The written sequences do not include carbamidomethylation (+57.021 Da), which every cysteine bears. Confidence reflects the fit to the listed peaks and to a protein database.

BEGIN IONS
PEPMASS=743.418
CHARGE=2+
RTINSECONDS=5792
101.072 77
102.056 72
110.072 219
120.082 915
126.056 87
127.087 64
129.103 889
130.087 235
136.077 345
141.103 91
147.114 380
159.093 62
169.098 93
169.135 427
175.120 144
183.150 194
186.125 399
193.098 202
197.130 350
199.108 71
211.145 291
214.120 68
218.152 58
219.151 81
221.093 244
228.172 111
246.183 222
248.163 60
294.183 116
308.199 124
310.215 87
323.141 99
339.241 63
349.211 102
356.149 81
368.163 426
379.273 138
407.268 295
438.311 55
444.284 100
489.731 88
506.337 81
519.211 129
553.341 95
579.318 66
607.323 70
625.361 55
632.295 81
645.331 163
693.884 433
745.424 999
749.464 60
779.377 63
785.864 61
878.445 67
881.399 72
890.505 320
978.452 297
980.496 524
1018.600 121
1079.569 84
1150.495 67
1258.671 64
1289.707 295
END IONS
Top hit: VPPLVPEEYITTK
Estimated confidence: very strong
Mods: none; Chemical formula: C70H112N14O21; Bonds covered: 9 of 12; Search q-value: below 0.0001; Taxon: Candida albicans; Residues the ladder does not order: P6-E8, Y9-I10
Peaks accounted for:
m/z 147.114: y1
m/z 248.163: y2
m/z 349.211: y3
m/z 625.361: y5
m/z 980.496: y8
m/z 1079.569: y9
m/z 1289.707: y11
m/z 693.884: y12²⁺
m/z 197.130: b2
m/z 294.183: b3
m/z 407.268: b4
m/z 506.337: b5
m/z 129.103: y1-H2O
m/z 130.087: y1-NH3
m/z 444.284: y4-H2O
m/z 169.135: a2
m/z 379.273: a4
m/z 308.199: int. PPL
m/z 310.215: int. PLV
m/z 356.149: int. PEE
m/z 519.211: int. PEEY
m/z 632.295: int. PEEYI
m/z 102.056: imm. E
m/z 136.077: imm. Y

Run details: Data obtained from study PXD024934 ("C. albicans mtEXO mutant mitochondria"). Sampled organism(s): Candida albicans. Conditions of this sample: material: isolated mitochondria; extract: FASP trypsin digest. Proteins were cut into peptides with trypsin. MS2 spectra: HCD, acquired on LTQ Orbitrap Elite.